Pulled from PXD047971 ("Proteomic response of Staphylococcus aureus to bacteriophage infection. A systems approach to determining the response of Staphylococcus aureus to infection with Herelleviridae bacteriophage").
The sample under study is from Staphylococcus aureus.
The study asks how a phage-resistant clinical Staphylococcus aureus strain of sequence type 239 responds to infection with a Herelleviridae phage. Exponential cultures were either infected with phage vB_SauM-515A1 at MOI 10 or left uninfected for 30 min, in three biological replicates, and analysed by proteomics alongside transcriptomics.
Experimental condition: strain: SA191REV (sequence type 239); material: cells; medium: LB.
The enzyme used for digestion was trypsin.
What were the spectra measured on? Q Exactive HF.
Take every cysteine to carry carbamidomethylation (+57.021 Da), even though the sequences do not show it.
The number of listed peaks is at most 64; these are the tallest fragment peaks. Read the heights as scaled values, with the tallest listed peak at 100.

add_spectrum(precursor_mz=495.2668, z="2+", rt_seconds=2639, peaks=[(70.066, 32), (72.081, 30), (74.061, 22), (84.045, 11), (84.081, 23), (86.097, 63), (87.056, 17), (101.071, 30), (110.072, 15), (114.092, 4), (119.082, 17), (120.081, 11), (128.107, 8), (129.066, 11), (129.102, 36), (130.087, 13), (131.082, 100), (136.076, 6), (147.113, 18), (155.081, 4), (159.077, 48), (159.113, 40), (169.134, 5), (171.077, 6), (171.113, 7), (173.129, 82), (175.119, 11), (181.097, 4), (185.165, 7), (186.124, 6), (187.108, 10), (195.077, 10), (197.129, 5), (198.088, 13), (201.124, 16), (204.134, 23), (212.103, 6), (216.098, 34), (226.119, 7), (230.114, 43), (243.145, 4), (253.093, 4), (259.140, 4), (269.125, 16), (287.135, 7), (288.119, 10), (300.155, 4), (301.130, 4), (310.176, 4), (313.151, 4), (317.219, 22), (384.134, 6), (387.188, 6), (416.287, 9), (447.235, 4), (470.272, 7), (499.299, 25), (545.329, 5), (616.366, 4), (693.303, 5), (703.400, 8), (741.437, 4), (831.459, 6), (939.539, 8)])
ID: SAGASAQ(deam)VLGK
Posterior probability: 99%
Molecular formula: C41H72N12O16
Calculated monoisotopic mass: 988.5189 Da
Precursor error: +0.1 ppm
Backbone bonds with an ion: 9 of 10
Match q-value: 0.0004
Precursor neutral mass: 988.519 Da
Order not shown by the fragments: S1-A2
Labelled peaks:
147.113 → y1
204.134 → y2
317.219 → y3
416.287 → y4
545.329 → y5
616.366 → y6
703.400 → y7
831.459 → y9
159.077 → b2
216.098 → b3
287.135 → b4
129.102 → y1-H2O
130.087 → y1-NH3
186.124 → y2-H2O
187.108 → y2-NH3
198.088 → b3-H2O
269.125 → b4-H2O
131.082 → a2
259.140 → a4
101.071 → int AG-CO
129.066 → int AG
171.113 → int LG
212.103 → int ASA-H2O
230.114 → int ASA
288.119 → int SAQ(deam)
300.155 → int AQ(deam)V
387.188 → int SAQ(deam)V
72.081 → imm(V)
84.081 → imm(K-NH3)
86.097 → imm(L/I)